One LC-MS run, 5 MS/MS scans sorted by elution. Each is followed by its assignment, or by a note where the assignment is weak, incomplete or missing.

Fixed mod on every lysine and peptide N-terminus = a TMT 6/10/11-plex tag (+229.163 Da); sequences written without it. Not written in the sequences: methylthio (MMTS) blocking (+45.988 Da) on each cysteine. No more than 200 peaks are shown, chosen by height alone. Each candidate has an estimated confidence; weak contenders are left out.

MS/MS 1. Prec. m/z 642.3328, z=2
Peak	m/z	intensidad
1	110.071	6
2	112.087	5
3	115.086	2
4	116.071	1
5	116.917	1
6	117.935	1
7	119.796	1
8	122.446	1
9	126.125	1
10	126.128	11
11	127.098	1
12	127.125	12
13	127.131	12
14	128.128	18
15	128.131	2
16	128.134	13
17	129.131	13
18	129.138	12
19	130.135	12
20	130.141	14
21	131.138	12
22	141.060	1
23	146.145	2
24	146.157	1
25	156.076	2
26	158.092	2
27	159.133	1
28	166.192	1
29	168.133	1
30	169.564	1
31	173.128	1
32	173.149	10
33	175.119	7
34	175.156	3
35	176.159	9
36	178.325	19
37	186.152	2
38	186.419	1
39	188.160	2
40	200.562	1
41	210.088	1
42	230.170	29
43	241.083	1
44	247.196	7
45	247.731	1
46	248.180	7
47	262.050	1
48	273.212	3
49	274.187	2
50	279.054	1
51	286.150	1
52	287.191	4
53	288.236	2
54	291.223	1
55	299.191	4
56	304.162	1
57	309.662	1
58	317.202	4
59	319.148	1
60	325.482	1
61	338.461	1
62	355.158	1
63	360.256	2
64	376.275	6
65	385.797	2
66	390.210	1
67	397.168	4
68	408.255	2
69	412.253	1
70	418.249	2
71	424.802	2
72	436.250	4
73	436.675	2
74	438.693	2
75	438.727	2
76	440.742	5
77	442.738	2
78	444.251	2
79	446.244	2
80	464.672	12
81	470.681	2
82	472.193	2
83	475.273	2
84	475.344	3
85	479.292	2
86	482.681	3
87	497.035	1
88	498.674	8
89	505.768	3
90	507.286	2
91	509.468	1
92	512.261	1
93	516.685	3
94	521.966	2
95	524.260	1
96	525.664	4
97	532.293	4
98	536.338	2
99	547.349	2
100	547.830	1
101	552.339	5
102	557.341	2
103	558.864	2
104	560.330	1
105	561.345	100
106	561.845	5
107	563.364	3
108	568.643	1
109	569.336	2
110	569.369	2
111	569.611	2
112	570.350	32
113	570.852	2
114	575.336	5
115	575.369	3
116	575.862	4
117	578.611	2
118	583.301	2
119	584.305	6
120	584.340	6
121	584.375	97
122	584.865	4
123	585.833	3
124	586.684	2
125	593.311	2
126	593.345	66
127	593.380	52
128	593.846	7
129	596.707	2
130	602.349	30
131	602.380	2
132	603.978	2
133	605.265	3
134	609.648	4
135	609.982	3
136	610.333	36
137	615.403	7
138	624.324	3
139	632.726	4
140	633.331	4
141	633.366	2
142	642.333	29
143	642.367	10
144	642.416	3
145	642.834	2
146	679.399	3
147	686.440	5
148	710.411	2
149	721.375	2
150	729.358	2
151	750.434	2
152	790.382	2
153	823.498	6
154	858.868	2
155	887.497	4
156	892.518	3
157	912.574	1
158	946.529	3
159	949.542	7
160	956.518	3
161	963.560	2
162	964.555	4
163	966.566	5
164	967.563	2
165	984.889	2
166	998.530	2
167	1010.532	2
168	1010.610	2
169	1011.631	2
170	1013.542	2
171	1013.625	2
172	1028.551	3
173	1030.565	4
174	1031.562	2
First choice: S(+79.97)HAGM(+15.99)VK (more likely than not)
Labelled peaks:
parent-H3PO4++ 593.35
parent-CH4SO++ 610.33
parent++ 642.33
whole tag 230.17
reporter 128.13
reporter 130.14
reporter 129.13
reporter 128.13
reporter 127.13
reporter 129.14
reporter 127.13
reporter 131.14
reporter 130.14
reporter 126.13
y4-CH4SO 615.40
parent-H3PO4++ isotope 593.85
y6-CH4SO 823.50
y1 376.28
H immonium 110.07
y5-CH4SO 686.44
b1 397.17
b2-H3PO4 436.25
y6 887.50
parent-H2O++ 633.33
y2 475.34
b3 605.27
y4 679.40
y5 750.43
parent++ isotope 642.83
reporter 128.13
y6++ 444.25
b3-H3PO4 507.29
y6-CH4SO++ 412.25
reporter 126.13

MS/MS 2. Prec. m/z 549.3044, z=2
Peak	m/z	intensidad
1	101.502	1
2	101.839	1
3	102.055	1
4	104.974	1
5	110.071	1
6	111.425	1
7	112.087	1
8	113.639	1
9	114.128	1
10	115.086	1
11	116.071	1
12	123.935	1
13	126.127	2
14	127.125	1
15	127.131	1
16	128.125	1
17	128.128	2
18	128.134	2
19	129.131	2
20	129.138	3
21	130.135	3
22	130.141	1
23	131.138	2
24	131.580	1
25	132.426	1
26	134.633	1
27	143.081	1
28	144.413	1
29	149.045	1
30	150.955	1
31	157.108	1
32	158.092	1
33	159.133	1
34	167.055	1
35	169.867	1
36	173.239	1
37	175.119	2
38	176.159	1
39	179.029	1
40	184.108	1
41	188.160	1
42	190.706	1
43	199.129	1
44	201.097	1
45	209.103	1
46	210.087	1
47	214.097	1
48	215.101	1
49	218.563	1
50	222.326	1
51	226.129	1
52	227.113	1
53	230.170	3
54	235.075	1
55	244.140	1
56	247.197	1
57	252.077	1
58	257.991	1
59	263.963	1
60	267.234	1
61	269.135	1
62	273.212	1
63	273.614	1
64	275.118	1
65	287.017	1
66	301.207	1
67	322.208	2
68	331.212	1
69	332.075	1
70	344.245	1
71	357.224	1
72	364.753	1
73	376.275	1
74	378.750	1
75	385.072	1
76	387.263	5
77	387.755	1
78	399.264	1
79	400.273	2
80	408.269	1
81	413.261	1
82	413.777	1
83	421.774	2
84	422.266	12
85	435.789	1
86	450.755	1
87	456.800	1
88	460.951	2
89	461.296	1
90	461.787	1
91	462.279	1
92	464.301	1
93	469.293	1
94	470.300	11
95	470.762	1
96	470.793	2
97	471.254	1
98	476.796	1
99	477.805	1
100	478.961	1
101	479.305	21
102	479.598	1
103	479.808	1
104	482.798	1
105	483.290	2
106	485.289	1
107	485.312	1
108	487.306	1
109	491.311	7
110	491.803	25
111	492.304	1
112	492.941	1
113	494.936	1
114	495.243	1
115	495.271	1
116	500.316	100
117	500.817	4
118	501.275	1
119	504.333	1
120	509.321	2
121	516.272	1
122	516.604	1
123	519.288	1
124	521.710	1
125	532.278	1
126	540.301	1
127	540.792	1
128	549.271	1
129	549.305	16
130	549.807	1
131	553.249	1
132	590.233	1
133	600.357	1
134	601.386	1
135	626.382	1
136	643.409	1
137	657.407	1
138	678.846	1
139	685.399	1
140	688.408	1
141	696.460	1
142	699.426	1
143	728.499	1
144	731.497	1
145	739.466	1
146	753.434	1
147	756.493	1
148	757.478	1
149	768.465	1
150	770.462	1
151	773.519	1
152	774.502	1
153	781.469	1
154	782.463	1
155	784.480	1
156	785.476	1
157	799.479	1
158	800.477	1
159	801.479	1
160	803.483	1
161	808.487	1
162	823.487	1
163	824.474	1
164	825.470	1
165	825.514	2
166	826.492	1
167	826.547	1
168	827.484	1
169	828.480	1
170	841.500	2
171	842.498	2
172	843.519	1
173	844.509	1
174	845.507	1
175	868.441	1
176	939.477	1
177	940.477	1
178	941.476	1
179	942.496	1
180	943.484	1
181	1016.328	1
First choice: AVSRLS(+79.97)R (about even)
Labelled peaks:
parent-H3PO4++ 500.32
parent++ 549.31
parent-H3PO4++ isotope 500.82
reporter 130.14
whole tag 230.17
reporter 129.14
reporter 128.13
b6-H3PO4 825.51
reporter 131.14
b2 400.27
y1 175.12
reporter 126.13
reporter 128.13
b4++ 322.21
reporter 129.13
b6-H3PO4++ 413.26
b1 301.21
b4 643.41
reporter 127.13
reporter 130.14
reporter 127.13
b4-NH3 626.38
parent++ isotope 549.81
y6-H3PO4 699.43
parent-H2O++ 540.30
y1-H2O 157.11
a1 273.21
R-NH3 immonium 112.09
y2-H3PO4 244.14
b5++ 378.75
b5-NH3 739.47
b5 756.49
y3-H3PO4 357.22
parent-NH3++ 540.79
y5-H3PO4 600.36
b3-H2O 469.29
b3 487.31
a5 728.50
y1-NH3 158.09
reporter 128.13

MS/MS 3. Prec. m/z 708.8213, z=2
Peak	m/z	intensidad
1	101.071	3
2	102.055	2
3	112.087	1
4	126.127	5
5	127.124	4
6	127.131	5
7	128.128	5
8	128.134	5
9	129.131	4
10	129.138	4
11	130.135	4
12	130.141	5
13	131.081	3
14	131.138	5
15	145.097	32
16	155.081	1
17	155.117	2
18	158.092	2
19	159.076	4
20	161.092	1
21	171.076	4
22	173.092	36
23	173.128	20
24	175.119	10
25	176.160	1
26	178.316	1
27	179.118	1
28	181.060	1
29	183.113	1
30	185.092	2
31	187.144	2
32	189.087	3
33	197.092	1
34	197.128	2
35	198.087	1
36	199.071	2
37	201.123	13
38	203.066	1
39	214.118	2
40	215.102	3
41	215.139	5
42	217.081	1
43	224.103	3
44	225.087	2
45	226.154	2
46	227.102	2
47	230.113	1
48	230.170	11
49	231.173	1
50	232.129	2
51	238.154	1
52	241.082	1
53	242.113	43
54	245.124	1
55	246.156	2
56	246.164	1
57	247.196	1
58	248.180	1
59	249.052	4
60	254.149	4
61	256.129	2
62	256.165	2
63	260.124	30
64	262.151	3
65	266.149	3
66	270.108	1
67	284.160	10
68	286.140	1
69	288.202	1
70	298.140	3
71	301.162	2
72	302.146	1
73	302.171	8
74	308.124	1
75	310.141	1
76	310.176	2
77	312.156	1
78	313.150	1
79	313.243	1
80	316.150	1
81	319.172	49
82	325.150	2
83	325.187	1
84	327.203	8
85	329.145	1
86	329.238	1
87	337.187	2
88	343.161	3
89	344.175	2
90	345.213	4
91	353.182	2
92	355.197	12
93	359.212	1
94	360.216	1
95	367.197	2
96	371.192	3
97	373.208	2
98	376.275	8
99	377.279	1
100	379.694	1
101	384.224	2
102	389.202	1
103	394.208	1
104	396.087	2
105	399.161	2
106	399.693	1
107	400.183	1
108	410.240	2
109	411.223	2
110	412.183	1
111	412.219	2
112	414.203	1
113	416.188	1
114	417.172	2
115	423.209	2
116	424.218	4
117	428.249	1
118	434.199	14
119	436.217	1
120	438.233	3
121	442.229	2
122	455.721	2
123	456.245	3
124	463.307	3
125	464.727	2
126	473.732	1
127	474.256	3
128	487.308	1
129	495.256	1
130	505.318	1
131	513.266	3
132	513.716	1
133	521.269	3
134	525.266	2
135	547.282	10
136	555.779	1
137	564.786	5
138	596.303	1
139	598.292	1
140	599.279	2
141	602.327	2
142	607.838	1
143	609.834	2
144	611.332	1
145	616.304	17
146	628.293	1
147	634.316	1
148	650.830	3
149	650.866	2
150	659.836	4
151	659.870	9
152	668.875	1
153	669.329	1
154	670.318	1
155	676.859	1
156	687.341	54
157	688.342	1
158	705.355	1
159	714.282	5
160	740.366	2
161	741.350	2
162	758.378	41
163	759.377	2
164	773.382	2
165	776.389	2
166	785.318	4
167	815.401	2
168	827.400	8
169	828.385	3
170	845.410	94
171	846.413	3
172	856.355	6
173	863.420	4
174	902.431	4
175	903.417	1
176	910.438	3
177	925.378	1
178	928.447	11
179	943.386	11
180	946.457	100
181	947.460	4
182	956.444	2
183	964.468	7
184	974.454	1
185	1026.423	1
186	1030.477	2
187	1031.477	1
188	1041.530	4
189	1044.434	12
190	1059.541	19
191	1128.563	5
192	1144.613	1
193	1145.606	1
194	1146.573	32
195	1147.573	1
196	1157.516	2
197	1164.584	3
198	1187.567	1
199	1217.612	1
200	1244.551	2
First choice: unidentified

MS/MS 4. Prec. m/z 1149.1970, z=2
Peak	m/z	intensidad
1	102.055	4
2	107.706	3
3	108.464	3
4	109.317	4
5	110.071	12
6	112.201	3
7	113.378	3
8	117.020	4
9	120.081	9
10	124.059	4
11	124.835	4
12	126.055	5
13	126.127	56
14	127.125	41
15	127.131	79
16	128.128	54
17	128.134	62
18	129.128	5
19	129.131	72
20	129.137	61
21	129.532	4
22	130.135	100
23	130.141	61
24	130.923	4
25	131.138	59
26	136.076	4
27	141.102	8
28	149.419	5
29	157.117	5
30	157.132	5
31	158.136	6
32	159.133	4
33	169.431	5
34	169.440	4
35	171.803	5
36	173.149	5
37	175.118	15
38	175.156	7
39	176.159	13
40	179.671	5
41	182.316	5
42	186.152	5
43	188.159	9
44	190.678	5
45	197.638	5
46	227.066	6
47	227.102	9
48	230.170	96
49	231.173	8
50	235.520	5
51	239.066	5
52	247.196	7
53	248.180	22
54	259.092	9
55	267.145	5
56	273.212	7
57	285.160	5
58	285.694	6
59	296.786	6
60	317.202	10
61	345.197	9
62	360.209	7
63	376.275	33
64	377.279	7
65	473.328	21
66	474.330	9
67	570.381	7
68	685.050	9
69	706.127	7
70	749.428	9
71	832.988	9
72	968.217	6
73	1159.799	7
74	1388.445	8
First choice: unknown

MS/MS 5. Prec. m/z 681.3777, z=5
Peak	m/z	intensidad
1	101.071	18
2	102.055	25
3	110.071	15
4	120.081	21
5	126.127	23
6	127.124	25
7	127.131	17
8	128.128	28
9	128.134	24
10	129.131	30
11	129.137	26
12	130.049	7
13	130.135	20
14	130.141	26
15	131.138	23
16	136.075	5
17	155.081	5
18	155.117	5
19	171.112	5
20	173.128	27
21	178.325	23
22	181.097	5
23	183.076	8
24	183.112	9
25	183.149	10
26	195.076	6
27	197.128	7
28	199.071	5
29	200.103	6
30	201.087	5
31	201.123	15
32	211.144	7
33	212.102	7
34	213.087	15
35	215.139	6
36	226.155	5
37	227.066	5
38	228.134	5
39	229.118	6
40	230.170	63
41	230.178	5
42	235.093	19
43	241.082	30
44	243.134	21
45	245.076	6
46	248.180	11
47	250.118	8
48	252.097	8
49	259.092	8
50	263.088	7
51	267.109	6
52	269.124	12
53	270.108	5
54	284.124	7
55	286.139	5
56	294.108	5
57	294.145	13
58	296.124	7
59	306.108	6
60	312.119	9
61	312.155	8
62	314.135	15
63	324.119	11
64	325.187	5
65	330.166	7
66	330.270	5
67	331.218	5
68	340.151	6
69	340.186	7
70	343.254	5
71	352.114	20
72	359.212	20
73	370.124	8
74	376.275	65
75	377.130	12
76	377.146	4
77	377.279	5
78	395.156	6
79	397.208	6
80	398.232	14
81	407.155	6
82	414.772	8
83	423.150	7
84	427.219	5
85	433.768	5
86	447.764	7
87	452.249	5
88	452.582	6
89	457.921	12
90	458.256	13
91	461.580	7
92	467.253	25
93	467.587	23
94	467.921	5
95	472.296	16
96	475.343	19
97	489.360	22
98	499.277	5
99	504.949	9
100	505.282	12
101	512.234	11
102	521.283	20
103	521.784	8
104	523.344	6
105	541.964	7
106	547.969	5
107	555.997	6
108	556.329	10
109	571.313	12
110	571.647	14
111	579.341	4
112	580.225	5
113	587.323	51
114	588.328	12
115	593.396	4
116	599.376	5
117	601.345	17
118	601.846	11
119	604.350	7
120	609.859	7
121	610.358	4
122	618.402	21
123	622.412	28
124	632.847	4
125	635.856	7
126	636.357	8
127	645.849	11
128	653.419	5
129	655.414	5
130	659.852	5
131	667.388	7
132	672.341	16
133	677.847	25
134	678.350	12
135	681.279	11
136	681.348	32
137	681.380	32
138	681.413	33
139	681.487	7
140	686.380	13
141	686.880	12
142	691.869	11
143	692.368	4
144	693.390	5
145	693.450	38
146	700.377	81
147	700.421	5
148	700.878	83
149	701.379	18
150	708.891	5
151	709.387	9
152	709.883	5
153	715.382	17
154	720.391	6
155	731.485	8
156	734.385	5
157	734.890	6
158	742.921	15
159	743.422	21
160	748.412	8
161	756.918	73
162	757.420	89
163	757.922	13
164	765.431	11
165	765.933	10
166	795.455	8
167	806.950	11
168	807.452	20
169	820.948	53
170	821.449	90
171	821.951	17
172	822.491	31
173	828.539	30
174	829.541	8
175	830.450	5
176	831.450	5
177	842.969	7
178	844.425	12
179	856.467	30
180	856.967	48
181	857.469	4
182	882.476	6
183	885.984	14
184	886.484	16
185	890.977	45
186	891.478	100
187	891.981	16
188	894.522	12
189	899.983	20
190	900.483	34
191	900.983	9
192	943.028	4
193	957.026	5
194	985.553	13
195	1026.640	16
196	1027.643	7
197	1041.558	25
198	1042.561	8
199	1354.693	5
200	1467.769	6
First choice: none found

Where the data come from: This sample is of Mus musculus origin. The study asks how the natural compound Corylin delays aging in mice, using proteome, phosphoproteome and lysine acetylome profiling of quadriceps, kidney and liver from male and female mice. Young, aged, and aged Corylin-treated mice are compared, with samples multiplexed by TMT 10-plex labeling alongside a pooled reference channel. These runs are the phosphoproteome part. The sample: strain: C57BL/6J; material: quadriceps muscle; extract: TiO2 phosphopeptide enrichment (acetyl-lysine flow-through); sex: female; mixed groups: young, aged, aged + Corylin, pooled reference. Digest: trypsin. MS used: Orbitrap Fusion Lumos.